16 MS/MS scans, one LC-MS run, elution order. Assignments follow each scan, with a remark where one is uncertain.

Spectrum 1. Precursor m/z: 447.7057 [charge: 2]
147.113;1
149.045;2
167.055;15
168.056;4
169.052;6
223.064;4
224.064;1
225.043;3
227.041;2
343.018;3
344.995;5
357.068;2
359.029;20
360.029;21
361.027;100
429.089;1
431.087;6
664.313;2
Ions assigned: y_1 +K = 147.113, y_6 = 664.313
Proposed peptide: ETSDESVK (90%)
Share of listed intensity explained: 2%

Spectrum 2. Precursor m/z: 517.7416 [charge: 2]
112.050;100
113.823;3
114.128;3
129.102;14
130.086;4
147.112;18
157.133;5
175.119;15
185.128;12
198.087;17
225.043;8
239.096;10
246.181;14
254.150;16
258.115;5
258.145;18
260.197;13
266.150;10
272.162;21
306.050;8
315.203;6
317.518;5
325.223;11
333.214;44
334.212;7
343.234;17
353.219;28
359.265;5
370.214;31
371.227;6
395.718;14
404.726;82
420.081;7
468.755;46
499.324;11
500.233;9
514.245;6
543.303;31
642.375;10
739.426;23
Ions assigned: none
Proposed peptide: unidentified

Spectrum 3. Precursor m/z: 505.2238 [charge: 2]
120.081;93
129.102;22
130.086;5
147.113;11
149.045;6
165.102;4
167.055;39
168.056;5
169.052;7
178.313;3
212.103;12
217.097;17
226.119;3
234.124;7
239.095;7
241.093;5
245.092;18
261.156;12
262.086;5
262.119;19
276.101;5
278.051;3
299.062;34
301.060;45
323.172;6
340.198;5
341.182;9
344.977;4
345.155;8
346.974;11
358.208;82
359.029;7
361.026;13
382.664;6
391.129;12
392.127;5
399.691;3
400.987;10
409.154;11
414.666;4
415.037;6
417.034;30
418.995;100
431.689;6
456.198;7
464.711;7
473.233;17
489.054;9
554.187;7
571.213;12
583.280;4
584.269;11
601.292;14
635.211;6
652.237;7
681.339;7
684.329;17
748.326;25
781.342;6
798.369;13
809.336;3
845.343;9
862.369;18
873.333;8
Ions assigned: y_1 +K = 147.113, y_2 +N = 261.156, y_3 +P = 358.208, y_4 +D = 473.233, y_5 +Q = 601.292, y_6 +M(+15.99) = 748.326, y_7 +N = 862.369, y_7++ = 431.689, b_2 +FN = 262.119, b_3 +M(+15.99) = 409.154, b_5 +QD = 652.237, y_1-H2O = 129.102, y_1-NH3 = 130.086, y_3-H2O = 340.198, y_3-NH3 = 341.182, y_5-H2O = 583.280, y_5-NH3 = 584.269, y_6-CH4SO = 684.329, y_7-CH4SO = 798.369, y_7-NH3 = 845.343, y_7-CH4SO++ = 399.691, b_2-NH3 = 245.092, b_3-CH4SO = 345.155, b_3-NH3 = 392.127, b_5-NH3 = 635.211, a_2 = 234.124, internal-PN = 212.103, internal-NM(+15.99) = 262.086, internal-M(+15.99)Q = 276.101, internal-M(+15.99)QD = 391.129, imm F = 120.081
Proposed peptide: FNM(+15.99)QDPNK (99%)
Share of listed intensity explained: 52%

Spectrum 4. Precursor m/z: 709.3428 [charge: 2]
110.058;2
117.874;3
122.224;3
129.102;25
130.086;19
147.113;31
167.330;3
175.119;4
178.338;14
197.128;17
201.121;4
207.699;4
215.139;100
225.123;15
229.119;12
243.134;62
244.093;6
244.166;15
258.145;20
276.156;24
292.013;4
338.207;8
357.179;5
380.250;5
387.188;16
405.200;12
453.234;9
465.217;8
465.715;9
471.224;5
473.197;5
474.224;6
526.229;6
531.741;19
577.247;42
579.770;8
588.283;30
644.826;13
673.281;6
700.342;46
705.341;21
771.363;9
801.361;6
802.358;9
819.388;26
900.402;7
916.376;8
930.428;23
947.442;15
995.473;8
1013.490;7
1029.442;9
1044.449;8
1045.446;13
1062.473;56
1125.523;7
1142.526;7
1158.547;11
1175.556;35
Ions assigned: y_1 +K = 147.113, y_2 +E = 276.156, y_3 +E = 405.200, y_5 +GD = 577.247, y_6 +K = 705.341, y_7 +N = 819.388, y_8 +Q = 947.442, y_8++ = 474.224, y_9 +D = 1062.473, y_9++ = 531.741, y_10 +L = 1175.556, y_10++ = 588.283, y_11++ +L = 644.826, b_2 +EL = 243.134, b_9 = 1013.490, b_10 +E = 1142.526, y_1-H2O = 129.102, y_1-NH3 = 130.086, y_2-H2O = 258.145, y_3-H2O = 387.188, y_7-NH3 = 802.358, y_8-NH3 = 930.428, y_8-H2O++ = 465.217, y_8-NH3++ = 465.715, y_9-H2O = 1044.449, y_9-NH3 = 1045.446, y_10-NH3++ = 579.770, b_2-H2O = 225.123, b_3-H2O = 338.207, b_4-H2O = 453.234, b_9-H2O = 995.473, a_2 = 215.139, precursor-H2O++ = 700.342, internal-LD = 229.119, internal-DQ = 244.093, internal-LDQ = 357.179, internal-LDQN = 471.224
Proposed peptide: ELLDQNKGDEEK (99%)
Share of listed intensity explained: 84%

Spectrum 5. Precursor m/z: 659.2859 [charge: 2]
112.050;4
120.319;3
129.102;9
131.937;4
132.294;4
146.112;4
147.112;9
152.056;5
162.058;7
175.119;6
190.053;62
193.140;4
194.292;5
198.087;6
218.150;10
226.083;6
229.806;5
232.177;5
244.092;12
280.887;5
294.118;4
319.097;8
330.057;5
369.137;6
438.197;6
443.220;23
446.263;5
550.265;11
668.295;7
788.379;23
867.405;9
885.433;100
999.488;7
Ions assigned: y_1 +K = 147.112, y_2 +A = 218.150, y_7 = 788.379, y_8 +P = 885.433, y_8++ = 443.220, b_1 +(+42.01)-M(+15.99) = 190.053, b_2 +E = 319.097, y_1-H2O = 129.102, a_1 = 162.058, internal-EN-H2O = 226.083, internal-EN = 244.092, internal-ENPP = 438.197
Proposed peptide: (+42.01)-M(+15.99)ENPPNETEAK (99%)
Share of listed intensity explained: 71%

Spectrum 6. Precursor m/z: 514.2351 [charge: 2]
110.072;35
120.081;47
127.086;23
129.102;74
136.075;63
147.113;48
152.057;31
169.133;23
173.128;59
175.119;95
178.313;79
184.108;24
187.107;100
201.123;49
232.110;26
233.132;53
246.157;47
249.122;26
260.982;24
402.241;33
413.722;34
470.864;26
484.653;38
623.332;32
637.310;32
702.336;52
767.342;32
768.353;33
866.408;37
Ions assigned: none
Proposed peptide: no peptide assigned

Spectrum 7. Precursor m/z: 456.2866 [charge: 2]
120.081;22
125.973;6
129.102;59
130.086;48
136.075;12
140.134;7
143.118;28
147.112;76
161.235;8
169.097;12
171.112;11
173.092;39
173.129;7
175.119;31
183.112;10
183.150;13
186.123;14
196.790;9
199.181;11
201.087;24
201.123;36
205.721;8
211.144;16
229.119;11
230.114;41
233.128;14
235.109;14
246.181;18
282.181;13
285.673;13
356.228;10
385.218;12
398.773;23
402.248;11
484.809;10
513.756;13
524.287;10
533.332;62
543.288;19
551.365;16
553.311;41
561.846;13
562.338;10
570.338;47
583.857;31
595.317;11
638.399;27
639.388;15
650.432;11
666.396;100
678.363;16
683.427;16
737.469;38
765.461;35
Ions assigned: y_1 +K = 147.112, y_2 +V = 246.181, y_7++ = 398.773, b_2 +DL = 229.119, b_3 +R = 385.218, b_5 +PA = 553.311, b_6 +L = 666.396, b_7 +V = 765.461, y_1-H2O = 129.102, y_1-NH3 = 130.086, b_4-NH3++ = 233.128, a_2 = 201.123, a_6 = 638.399, a_7 = 737.469, internal-PAL = 282.181
Proposed peptide: DLRPALVK (98%)
Share of listed intensity explained: 45%

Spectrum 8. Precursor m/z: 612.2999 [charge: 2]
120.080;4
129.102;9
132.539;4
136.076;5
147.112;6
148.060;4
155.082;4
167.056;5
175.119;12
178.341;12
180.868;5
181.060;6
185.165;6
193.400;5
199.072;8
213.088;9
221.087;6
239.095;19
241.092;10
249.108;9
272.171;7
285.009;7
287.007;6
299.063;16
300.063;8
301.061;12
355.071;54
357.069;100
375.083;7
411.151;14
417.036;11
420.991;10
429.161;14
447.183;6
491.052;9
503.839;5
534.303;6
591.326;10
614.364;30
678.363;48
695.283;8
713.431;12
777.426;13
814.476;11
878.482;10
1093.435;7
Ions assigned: y_1 +R = 175.119, y_4 +LM(+15.99)V = 534.303, y_5 +G = 591.326, y_6 +S = 678.363, y_7 +V = 777.426, y_8 +T = 878.482, y_6-CH4SO = 614.364, y_7-CH4SO = 713.431, y_8-CH4SO = 814.476, b_2-H2O = 199.072, b_4-H2O = 429.161
Proposed peptide: ESETVSGLM(+15.99)VR (99%)
Share of listed intensity explained: 29%

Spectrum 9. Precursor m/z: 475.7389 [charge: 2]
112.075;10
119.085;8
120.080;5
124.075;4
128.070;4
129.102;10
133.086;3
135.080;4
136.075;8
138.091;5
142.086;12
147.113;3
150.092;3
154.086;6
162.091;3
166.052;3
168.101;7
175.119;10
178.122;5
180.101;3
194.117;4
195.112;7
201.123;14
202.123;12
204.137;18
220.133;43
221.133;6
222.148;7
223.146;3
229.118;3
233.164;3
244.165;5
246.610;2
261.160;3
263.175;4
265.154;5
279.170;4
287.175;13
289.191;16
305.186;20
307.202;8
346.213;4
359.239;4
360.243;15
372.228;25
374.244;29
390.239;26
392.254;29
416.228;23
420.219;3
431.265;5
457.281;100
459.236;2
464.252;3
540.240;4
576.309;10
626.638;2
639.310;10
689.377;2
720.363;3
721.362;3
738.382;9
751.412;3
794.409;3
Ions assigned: y_1 +K = 147.113, y_2 +G = 204.137, y_3 +T = 305.186, b_4 = 372.228, y_1-H2O = 129.102, y_3-H2O = 287.175
Proposed peptide: KVGSNC(+57.02)TGK (30%); or something unlisted (70%)

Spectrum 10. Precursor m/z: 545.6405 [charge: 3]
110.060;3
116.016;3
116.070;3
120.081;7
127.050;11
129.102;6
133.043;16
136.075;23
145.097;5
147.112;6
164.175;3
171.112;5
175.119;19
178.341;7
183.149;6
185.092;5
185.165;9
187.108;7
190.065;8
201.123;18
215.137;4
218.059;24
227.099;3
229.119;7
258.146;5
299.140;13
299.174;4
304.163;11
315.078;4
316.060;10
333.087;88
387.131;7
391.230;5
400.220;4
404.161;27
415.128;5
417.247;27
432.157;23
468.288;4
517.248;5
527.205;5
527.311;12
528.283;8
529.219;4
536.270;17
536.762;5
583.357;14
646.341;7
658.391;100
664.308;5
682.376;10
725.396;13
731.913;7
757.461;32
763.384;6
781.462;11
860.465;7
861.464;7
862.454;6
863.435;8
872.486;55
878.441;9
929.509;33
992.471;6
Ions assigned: none
Proposed peptide: no peptide assigned
Part of the spectrum fits: C(+57.02)GDVIQLER, 2+, precursor 545.27. Ions: y_1 = 175.119, b_2 = 218.059, y_2 = 304.163, b_3 = 333.087, y_3 = 417.247, b_4 = 432.157, y_5 = 658.391, y_6 = 757.461, y_7 = 872.486, y_8 = 929.509

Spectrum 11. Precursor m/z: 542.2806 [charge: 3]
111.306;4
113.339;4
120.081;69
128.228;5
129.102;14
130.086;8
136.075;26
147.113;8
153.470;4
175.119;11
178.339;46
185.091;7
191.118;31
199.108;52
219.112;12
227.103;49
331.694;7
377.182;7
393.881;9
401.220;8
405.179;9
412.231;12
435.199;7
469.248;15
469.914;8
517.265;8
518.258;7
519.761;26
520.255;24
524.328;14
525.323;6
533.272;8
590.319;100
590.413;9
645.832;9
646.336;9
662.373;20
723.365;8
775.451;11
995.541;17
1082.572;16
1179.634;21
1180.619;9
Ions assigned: none
Proposed peptide: unidentified
Part of the spectrum fits: FAPEPSGYLHIGHAK, 3+, precursor 541.95. Ions: y_1 = 147.113, b_2 = 219.112, y_4 = 412.231, y_6 = 662.373, y_9 = 995.541, y_10 = 1082.572, y_11 = 1179.634

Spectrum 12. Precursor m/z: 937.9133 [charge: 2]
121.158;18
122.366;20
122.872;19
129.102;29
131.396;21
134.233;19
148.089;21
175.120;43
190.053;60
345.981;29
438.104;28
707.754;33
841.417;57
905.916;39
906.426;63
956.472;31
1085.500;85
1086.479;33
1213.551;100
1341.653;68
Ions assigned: y_1 +R = 175.120, y_6 = 841.417, y_8 +ED = 1085.500, y_9 +Q = 1213.551, y_10 +K = 1341.653, b_1 +(+42.01)-M(+15.99) = 190.053, precursor-CH4SO++ = 905.916
Proposed peptide: (+42.01)-M(+15.99)ESQKQEDNEYIFR (90%)
Share of listed intensity explained: 55%

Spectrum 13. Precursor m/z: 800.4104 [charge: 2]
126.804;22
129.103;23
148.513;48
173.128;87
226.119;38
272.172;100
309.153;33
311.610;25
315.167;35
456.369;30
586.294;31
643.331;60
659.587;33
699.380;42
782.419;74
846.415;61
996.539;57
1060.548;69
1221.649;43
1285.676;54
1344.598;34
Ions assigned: y_2 +PR = 272.172, y_5 +GQE = 586.294, y_6 +L = 699.380, y_7 +M(+15.99) = 846.415, y_9 +TI = 1060.548, y_11++ +PQ = 643.331, b_3 +SIN = 315.167, y_7-CH4SO = 782.419, a_2 = 173.128, internal-PQ = 226.119
Proposed peptide: SINPQTIM(+15.99)LGQEPR (90%)
Share of listed intensity explained: 60%

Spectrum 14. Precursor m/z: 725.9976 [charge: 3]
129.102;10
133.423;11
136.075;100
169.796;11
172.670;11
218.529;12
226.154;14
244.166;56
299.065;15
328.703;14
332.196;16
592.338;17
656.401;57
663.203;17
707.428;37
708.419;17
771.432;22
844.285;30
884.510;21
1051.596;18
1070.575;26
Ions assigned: y_2 +PK = 244.166, y_6 = 656.401, y_6++ = 328.703, y_7 +D = 771.432, y_8 +I = 884.510, y_10 +GE = 1070.575, b_6 = 844.285, y_1-H2O = 129.102, y_2-H2O = 226.154, imm Y = 136.075
Proposed peptide: EM(+15.99)M(+15.99)EQYYVGEIDPTTIPK (90%)
Share of listed intensity explained: 66%

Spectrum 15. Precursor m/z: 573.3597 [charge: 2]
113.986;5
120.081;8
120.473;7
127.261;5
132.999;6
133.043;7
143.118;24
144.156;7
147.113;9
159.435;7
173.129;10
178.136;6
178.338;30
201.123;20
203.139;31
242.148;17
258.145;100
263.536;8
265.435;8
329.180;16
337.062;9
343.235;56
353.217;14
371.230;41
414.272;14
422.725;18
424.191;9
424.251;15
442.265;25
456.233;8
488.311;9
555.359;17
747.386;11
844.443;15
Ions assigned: none
Proposed peptide: unassigned

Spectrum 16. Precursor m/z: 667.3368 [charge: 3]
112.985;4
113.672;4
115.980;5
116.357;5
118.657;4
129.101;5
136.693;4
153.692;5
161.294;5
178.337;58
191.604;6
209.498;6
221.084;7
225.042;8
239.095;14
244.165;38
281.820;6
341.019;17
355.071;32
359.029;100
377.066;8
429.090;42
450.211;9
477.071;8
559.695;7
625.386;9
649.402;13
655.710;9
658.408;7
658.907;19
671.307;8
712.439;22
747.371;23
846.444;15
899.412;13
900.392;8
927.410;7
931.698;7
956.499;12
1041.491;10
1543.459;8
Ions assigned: y_2 +PK = 244.165, y_7 = 747.371, y_8 +V = 846.444, b_6 = 671.307, b_8 +ID = 899.412, b_10 +AA = 1041.491, y_1-H2O = 129.101
Proposed peptide: LENQDAIDAAIVGM(+15.99)LADPK (45%); or IENQDAIDAAIVGM(+15.99)LADPK (45%)

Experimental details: The analysed material came from Arabidopsis thaliana. The study searched for regulators of the meiotic recombinase DMC1 stability in Arabidopsis by anti-FLAG immunoprecipitation-mass spectrometry of DMC1-FLAG transgenic plants, with empty-vector (FLAG) plants used to remove background interactors. Candidate interactors were analysed for GO enrichment and DMC1 ubiquitination sites were mapped. Anti-FLAG immunoprecipitation; reduction with DTT, acrylamide alkylation, FASP trypsin digestion; nanoLC (EASY-nLC 1200, C18) coupled to Orbitrap Fusion Lumos, HCD data-dependent MS/MS; Proteome Discoverer/Mascot search with lysine ubiquitination. The digest was prepared with trypsin. These are HCD spectra acquired on Orbitrap Fusion Lumos.